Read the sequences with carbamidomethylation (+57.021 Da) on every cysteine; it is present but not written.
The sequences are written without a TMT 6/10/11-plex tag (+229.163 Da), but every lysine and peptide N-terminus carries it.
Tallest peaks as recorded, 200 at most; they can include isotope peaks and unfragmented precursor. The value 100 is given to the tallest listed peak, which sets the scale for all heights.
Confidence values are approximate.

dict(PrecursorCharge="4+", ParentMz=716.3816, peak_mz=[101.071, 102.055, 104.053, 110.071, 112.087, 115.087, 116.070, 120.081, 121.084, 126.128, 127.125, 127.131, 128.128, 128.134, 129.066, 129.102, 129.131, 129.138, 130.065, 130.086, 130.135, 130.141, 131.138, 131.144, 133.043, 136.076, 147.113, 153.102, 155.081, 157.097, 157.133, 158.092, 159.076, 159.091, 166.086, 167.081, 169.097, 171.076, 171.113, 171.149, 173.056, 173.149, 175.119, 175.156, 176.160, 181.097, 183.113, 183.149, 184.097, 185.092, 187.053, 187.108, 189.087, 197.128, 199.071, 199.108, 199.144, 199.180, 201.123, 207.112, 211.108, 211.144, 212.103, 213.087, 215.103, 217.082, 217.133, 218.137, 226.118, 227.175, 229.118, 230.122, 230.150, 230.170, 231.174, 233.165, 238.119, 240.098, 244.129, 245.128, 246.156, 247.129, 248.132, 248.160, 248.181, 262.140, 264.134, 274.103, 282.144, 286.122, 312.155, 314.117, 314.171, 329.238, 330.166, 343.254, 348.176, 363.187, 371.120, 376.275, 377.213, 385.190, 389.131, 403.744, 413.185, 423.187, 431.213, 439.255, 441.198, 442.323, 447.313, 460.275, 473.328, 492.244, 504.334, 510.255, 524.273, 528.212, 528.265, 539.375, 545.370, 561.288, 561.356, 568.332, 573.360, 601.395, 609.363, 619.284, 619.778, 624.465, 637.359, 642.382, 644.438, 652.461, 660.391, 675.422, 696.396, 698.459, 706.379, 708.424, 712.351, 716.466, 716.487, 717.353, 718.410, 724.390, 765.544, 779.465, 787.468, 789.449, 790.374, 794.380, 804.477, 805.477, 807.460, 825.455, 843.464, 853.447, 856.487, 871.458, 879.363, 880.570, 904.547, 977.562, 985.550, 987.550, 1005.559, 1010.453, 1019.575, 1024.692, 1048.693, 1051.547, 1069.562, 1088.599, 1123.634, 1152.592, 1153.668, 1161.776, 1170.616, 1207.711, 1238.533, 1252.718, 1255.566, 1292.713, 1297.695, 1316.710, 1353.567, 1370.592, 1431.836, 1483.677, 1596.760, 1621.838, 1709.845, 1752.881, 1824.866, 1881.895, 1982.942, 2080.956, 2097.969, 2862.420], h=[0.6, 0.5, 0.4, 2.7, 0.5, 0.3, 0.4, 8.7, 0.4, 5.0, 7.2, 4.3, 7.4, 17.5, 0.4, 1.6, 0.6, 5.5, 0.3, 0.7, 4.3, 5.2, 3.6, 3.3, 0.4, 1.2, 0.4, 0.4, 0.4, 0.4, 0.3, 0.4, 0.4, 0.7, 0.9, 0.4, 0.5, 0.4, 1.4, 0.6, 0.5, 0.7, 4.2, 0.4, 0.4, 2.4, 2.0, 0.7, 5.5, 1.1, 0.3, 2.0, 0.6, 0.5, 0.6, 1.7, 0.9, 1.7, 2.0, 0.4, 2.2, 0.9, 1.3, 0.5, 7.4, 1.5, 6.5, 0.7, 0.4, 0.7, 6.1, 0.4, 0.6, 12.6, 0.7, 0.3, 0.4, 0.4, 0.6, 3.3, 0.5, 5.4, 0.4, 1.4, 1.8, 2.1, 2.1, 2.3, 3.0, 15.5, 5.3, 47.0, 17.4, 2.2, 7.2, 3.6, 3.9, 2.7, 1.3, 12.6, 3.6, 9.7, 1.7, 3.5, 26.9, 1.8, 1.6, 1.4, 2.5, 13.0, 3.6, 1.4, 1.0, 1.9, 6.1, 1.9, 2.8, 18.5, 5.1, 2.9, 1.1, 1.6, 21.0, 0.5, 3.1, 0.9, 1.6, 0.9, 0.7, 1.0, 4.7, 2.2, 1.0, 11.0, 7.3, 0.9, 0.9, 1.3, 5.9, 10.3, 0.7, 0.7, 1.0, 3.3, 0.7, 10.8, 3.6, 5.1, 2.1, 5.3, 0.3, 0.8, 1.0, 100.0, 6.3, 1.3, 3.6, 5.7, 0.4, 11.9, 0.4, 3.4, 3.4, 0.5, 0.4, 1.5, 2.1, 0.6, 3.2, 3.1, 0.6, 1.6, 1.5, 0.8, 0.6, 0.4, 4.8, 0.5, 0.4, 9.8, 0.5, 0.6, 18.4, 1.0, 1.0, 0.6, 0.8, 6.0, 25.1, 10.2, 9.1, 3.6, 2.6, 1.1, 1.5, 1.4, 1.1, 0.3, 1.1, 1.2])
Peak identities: y1 +R (175.119); y3 +TT (377.213); y4 +D (492.244); y11 (1255.566); y12 +D (1370.592); y13 +I (1483.677); y14 +I (1596.760); y15 +I (1709.845); y16 +D (1824.866); y17 +G (1881.895); y18 +T (1982.942); y19 +D (2097.969); b1 +L (343.254); b2 +V (442.323); b3 +P (539.375); b4 +L (652.461); b5 +L (765.544); b6 +D (880.570); b9 +TGD (1153.668); y1-NH3 (158.092); y6-NH3 (794.380); y8-NH3 (1010.453); y11-NH3 (1238.533); y11-H2O++ (619.284); y12-NH3 (1353.567); y14-NH3++ (790.374); y19-NH3 (2080.956); a4 (624.465); immonium E (102.055); immonium R-NH3 (112.087); immonium Y (136.076); cleaved tag (230.170); reporter (126.128); reporter (127.125); reporter (127.131); reporter (128.128); reporter (128.134); reporter (129.131); reporter (129.138); reporter (130.135); reporter (130.141); reporter (131.138); reporter (131.144); cleaved tag iso1 (231.174)
ID: LVPLLDTGDIIIDGGNSEYRDTTR
Chance of being right: 99%
Modified residues: only the fixed ones; Elemental formula: C121[13C]4H205N32[15N]O43; Calculated mass: 2861.4974 Da; Precursor mass error: -0.0 ppm; Bond coverage: 16 of 23; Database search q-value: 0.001; Protein: 6-phosphogluconate dehydrogenase, decarboxylating (PGD, P52209); Protein positions: 88-111; Neutral mass: 2861.497 Da; Residues the ladder does not order: G14-R20

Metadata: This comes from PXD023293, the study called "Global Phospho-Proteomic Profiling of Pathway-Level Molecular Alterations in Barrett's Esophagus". Derived from Homo sapiens. Conditions of this sample: material: esophageal biopsy; multiplexed: Barrett's esophagus, paired adjacent normal and non-Barrett's control biopsies. Digestion of the proteins employed trypsin. The instrument in this experiment was Q Exactive HF-X. Note that fragments of known charge are reported as if singly charged.